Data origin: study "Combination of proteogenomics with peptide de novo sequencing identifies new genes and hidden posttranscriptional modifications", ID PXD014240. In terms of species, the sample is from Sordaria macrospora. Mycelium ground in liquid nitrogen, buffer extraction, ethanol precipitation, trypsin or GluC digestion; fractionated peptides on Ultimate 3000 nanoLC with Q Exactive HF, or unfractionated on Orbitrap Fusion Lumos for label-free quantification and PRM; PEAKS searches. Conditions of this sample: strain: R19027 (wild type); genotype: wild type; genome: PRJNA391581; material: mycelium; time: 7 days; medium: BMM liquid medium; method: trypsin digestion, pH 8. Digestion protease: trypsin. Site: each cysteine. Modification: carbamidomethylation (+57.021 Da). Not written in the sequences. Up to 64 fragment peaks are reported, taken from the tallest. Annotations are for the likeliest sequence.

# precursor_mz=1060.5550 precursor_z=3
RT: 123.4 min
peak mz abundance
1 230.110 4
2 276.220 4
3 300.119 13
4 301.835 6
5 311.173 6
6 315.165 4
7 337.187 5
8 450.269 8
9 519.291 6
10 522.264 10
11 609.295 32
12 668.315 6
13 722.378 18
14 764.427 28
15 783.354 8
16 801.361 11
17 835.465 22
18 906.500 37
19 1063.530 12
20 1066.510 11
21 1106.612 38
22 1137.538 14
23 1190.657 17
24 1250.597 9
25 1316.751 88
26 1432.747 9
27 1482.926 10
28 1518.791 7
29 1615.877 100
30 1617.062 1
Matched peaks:
522.264,y4+
609.295,y5+
722.378,y6+
835.465,y7+
906.500,y8+
1106.612,y10+
1316.751,y12+
1518.791,y14+
1615.877,y15+
230.110,b3+
801.361,b8+
1066.510,b11+
1137.538,b12+
311.173,b4-H2O+
668.315,b7-H2O+
783.354,b8-H2O+
300.119,internal PSD
315.165,internal SLN
337.187,internal PPAA
450.269,internal PPAAL
Best match: GATVEDLDPPAALSLNPSDPISLALLSAFER
Confidence in the match: good
PTMs: none
Chemical formula: C141H227N35O48
Monoisotopic mass: 3178.6398 Da
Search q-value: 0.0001
Protein match: Cystathionine beta-synthase (SMACR_05178, A0A8S8ZNP7)
Protein positions: 34-64
Measured neutral mass: 3178.643 Da
Order not fixed by the main ion series: G1-T3, V4-D8, P9-A11, L13-N16, S18-D19, P20-I21, S22-L23, A28-R31